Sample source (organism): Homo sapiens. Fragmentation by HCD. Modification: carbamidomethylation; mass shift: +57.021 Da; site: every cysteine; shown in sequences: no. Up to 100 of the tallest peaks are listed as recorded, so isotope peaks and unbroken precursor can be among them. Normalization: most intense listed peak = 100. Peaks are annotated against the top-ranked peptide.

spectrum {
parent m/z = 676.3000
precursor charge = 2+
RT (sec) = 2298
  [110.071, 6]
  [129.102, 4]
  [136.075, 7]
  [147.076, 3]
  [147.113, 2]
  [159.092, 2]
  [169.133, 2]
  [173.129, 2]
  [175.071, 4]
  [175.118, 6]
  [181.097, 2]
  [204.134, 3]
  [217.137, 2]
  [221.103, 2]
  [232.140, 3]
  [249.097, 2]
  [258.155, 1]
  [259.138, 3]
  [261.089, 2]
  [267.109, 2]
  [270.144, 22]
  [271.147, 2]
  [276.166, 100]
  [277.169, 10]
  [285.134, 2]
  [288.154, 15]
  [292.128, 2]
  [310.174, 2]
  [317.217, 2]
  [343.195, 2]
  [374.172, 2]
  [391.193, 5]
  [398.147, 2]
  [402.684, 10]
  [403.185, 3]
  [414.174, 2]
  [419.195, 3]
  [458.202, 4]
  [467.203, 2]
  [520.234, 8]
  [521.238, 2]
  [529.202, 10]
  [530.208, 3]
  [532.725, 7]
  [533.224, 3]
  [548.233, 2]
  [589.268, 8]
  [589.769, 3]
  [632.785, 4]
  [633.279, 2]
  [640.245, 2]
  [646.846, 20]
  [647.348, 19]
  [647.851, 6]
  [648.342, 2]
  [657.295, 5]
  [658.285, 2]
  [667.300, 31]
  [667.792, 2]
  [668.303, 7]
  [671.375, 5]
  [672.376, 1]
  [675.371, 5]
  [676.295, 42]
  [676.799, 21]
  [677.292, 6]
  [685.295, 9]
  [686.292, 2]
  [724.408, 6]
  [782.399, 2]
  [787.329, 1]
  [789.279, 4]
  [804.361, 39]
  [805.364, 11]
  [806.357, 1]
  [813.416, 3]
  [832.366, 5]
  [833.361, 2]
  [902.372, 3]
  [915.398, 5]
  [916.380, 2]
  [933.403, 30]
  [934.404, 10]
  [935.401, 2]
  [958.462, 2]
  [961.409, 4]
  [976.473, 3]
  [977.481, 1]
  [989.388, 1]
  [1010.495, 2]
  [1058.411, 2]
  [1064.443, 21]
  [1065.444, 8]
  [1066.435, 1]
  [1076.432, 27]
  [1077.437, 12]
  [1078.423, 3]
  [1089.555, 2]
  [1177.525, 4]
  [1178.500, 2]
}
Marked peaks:
m/z 276.166: y2
m/z 676.295: precursor++
m/z 804.361: y6
m/z 667.300: y5
m/z 933.403: y7
m/z 1076.432: b9
m/z 270.144: b3-H2O
m/z 1064.443: y8
m/z 676.799: precursor++ isotope
m/z 288.154: b3
m/z 1077.437: b9 isotope
m/z 805.364: y6 isotope
m/z 529.202: internal HFED
m/z 934.404: y7 isotope
m/z 402.684: y6++
m/z 277.169: y2 isotope
m/z 685.295: b6
m/z 520.234: y4
m/z 589.268: y9++
m/z 1065.444: y8 isotope
m/z 532.725: y8++
m/z 668.303: y5 isotope
m/z 175.118: y1
m/z 110.071: immonium H
m/z 832.366: b7
m/z 391.193: y3
m/z 915.398: y7-H2O
m/z 175.071: b2
m/z 632.785: y10++
m/z 1177.525: y9
m/z 458.202: y7-H2O++
m/z 961.409: b8
m/z 530.208: internal HFED isotope
m/z 589.769: y9++ isotope
m/z 419.195: b4
m/z 403.185: y6++ isotope
m/z 259.138: y2-NH3
m/z 147.076: a2
m/z 533.224: y8++ isotope
m/z 271.147: b3-H2O isotope
m/z 267.109: internal EH
m/z 261.089: internal ME
m/z 1058.411: b9-H2O
m/z 285.134: internal HF
m/z 374.172: internal LME
m/z 548.233: b5
m/z 667.792: precursor-NH3++
m/z 398.147: internal MEH
m/z 467.203: y7++
m/z 916.380: y7-NH3
m/z 249.097: internal EH-H2O
m/z 686.292: b6 isotope
m/z 521.238: y4 isotope
m/z 414.174: internal EHF
m/z 935.401: y7 2nd isotope
m/z 258.155: y2-H2O
m/z 787.329: y6-NH3
First choice: SSLMEHFEDTR
Assignment confidence: 0.99
Monoisotopic mass: 1350.5874 Da; Precursor error: -1.5 ppm; Protein's organism: Homo sapiens; Residues whose order the peaks leave open: none